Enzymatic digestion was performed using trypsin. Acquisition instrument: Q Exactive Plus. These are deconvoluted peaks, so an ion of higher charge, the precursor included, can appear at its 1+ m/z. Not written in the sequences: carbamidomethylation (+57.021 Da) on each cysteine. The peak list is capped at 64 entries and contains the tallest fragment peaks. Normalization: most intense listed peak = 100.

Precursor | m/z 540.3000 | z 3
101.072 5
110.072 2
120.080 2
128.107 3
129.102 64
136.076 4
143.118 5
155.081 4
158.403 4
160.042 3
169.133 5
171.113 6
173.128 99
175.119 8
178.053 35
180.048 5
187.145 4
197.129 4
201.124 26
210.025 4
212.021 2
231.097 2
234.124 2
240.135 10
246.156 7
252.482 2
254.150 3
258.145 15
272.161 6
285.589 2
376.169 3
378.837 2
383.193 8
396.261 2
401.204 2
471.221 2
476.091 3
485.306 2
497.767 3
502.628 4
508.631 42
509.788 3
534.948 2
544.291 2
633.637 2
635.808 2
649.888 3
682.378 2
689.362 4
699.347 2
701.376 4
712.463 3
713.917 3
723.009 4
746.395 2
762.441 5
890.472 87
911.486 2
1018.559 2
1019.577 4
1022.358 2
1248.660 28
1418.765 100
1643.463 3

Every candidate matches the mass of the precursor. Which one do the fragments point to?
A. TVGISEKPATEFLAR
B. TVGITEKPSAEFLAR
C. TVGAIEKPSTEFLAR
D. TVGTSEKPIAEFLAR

The answer is B, TVGITEKPSAEFLAR. How many b and y ions match? 6 for A, 9 for B, 5 for C and 5 for D.

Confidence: 95%
Peaks accounted for: 120.080 F immonium; 143.118 int GI-CO; 171.113 int GI; 173.128 a2; 175.119 y1; 201.124 b2; 231.097 int TE; 240.135 b3-H2O; 246.156 y2; 254.150 int GIT-H2O; 258.145 b3; 272.161 int GIT; 401.204 int GITE; 509.788 y9++; 689.362 y6-NH3; 701.376 y13-NH3++; 890.472 y8; 1018.559 y9; 1248.660 y11; 1418.765 y13